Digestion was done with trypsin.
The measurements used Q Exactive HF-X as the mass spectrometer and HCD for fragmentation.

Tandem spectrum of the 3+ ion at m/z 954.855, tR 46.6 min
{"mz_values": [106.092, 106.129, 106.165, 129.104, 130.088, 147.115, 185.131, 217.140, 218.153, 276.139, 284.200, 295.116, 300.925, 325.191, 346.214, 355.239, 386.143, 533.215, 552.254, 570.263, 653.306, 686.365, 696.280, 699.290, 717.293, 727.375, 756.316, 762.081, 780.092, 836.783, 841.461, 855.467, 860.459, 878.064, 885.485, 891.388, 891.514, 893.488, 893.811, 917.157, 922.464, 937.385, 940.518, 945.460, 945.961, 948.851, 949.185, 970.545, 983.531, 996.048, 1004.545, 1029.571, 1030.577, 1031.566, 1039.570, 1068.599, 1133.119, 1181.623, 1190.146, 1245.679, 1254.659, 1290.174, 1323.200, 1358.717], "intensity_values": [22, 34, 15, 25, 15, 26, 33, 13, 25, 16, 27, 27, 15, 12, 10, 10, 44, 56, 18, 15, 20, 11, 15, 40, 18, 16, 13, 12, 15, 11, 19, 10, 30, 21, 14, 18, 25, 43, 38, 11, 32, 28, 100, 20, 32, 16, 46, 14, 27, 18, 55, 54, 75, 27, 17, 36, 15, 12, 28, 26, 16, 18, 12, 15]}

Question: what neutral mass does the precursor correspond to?
The calculation (m/z − 1.00728) × 3 returns 2861.543 Da.

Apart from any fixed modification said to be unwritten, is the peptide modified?
Negative.

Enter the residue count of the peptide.
The peptide is 27 residues long.

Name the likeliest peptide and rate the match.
{"LAVAENEKQPVAQIWGSRPEEIAGAAK": "99%"}

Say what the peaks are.
y1 +K 147.115 | y2 +A 218.153 | y4 +GA 346.214 | y9 885.485 | y13^2+ 686.365 | y18^2+ 940.518 | y19^2+ +Q 1004.545 | y20^2+ +K 1068.599 | y21^2+ +E 1133.119 | y22^2+ +N 1190.146 | y23^2+ +E 1254.659 | y24^2+ +A 1290.174 | y24^3+ 860.459 | y26^3+ +AV 917.157 | b2 +LA 185.131 | b3 +V 284.200 | b4 +A 355.239 | b7 +ENE 727.375 | b8 +K 855.467 | b9 +Q 983.531 | b25^2+ 1323.200 | b26^2+ +A 1358.717 | y1-18 129.104 | y1-17 130.088 | y19-17^2+ 996.048 | y22-17^2+ 1181.623 | b19-17^2+ 1029.571 | p-18^3+ 948.851 | p-17^3+ 949.185 | int. QPV 325.191